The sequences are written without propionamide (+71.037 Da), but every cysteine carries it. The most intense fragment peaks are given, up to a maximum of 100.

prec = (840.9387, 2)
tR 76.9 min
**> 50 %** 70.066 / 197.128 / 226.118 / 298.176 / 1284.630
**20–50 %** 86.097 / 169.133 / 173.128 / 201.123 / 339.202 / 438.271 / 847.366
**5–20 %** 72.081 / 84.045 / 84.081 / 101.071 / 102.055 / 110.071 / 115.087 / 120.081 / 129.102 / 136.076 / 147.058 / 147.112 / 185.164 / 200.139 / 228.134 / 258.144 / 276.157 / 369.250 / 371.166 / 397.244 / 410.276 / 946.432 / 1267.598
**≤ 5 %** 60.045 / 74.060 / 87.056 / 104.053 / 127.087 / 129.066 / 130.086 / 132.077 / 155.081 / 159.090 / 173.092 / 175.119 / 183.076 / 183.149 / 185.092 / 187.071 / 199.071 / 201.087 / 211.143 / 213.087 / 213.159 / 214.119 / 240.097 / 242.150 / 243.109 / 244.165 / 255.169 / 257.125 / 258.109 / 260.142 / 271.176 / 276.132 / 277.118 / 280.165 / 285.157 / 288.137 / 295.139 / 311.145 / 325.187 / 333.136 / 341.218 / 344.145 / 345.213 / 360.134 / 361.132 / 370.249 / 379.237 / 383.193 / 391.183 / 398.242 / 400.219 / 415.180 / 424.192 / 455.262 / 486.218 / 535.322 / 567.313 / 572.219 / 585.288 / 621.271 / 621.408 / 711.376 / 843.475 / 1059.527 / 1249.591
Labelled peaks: a1+ = 60.045, imm(P) = 70.066, imm(V) = 72.081, imm(T) = 74.060, imm(E-H2O) = 84.045, imm(K-NH3) = 84.081, imm(L/I) = 86.097, imm(Q) = 101.071, imm(E) = 102.055, y1-H2O+ = 129.102, y1-NH3+ = 130.086, y1+ = 147.112, PV-CO internal = 169.133, a2+ = 173.128, LP-CO internal = 183.149, LV-CO internal = 185.164, PV internal = 197.128, b2+ = 201.123, LP internal = 211.143, LV internal = 213.159, PQ internal = 226.118, QL internal = 242.150, y2-H2O+ = 258.144, y2+ = 276.157, b3-H2O+ = 280.165, b3+ = 298.176, VPQ internal = 325.187, PQL internal = 339.202, QLV internal = 341.218, a4+ = 369.250, b4-H2O+ = 379.237, y3+ = 391.183, b4+ = 397.244, y7-H2O++ = 415.180, VPQL internal = 438.271, PVPQL internal = 535.322, PETED internal = 572.219, y10-H2O++ = 585.288, y5+ = 621.271, y7+ = 847.366, y8+ = 946.432, y9+ = 1059.527, y11-NH3+ = 1267.598, y11+ = 1284.630
Top hit: SLPVPQLVPETEDEK - very high, 99%
Elemental formula: C74H121N17O27
Monoisotopic mass: 1679.8618 Da
Explained intensity: 78%
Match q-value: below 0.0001
Measured neutral mass: 1679.863 Da
Order not shown by the fragments: S1-L2, P5-Q6, P9-E10, T11-E12

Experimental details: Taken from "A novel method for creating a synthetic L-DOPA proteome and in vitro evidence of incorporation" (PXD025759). Sample origin: Homo sapiens. Sample conditions: strain: SH-SY5Y; material: cell lysate tryptic digest (pooled, untreated cells); treatment: none (unconverted control digest); dose: none. Digestion enzyme: trypsin. MS used: Q Exactive.